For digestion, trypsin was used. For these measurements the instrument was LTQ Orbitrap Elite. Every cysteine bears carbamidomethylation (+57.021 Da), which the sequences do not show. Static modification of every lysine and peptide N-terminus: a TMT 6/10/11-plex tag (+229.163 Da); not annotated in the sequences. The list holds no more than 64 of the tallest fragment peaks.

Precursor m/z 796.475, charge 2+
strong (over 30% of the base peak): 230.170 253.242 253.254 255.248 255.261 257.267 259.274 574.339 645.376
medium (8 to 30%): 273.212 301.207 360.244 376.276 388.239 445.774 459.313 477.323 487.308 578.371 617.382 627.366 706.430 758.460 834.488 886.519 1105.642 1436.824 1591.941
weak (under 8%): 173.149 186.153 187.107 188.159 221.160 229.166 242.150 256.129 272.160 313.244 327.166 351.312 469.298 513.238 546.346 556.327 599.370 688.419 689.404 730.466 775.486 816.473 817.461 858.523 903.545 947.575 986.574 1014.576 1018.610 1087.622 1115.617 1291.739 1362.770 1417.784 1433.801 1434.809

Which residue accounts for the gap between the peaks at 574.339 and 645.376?
Observed 71.037, residue mass 71.037, matched to alanine (A).

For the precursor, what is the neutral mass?
1590.935 Da, obtained as 2 × (m/z − 1.00728).

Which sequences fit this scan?
#1 ASVSAIQQTTK [0.99]

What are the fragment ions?
230.170 = intact tag, 272.160 = int. SAI, 273.212 = a1, 301.207 = b1, 360.244 = a2, 376.276 = y1, 388.239 = b2, 459.313 = a3, 469.298 = b3-H2O, 477.323 = y2, 487.308 = b3, 546.346 = a4, 556.327 = b4-H2O, 574.339 = b4, 578.371 = y3, 617.382 = a5, 627.366 = b5-H2O, 645.376 = b5, 688.419 = y4-H2O, 689.404 = y4-NH3, 706.430 = y4, 730.466 = a6, 758.460 = b6, 816.473 = y5-H2O, 817.461 = y5-NH3, 834.488 = y5, 858.523 = a7, 886.519 = b7, 947.575 = y6, 1014.576 = b8, 1018.610 = y7, 1087.622 = y8-H2O, 1105.642 = y8, 1115.617 = b9, 1291.739 = y10, 1591.941 = p

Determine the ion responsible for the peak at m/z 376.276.
m/z 376.276 is identified as y1, representing the last residue (K), charge 1+.

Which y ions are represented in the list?
y1, y2, y3, y4, y5, y6, y7, y8 and y10.

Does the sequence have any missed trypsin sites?
No missed cleavages.

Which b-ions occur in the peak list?
b1, b2, b3, b4, b5, b6, b7, b8 and b9.